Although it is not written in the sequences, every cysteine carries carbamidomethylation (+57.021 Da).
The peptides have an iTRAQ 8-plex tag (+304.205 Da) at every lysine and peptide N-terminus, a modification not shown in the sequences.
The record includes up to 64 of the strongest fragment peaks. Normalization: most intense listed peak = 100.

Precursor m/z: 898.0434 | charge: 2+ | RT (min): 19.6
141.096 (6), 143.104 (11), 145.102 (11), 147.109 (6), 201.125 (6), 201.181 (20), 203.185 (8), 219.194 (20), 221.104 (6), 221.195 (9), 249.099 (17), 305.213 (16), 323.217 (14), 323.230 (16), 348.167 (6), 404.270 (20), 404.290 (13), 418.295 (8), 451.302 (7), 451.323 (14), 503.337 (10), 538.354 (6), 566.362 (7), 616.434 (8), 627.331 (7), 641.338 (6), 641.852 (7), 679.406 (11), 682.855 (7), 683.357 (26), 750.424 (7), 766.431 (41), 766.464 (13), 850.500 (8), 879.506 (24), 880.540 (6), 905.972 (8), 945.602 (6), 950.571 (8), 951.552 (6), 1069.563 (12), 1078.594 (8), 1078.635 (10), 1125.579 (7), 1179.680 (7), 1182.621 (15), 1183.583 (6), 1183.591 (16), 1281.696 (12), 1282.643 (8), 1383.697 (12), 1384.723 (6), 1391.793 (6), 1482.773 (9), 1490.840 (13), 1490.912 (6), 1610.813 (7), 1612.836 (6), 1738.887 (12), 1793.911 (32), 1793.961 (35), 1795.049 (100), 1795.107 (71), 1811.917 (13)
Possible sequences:
1. VVLTIDNPTSK (0.80)
Peak labels:
- 451.32: y1
- 538.35: y2
- 850.50: y5
- 1078.59: y7
- 1179.68: y8
- 1391.79: y10
- 404.29: b1
- 616.43: b3
- 945.60: b6
- 305.21: intact tag

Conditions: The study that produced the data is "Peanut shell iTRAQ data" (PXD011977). The sample comes from Arachis hypogaea. Experimental condition: run type: fraction series; material: shell; extract: high-pH reversed-phase peptide fraction; itraq channels: mixed treatment conditions. The protein sample was treated with trypsin for digestion. The peptides were measured on TripleTOF 5600.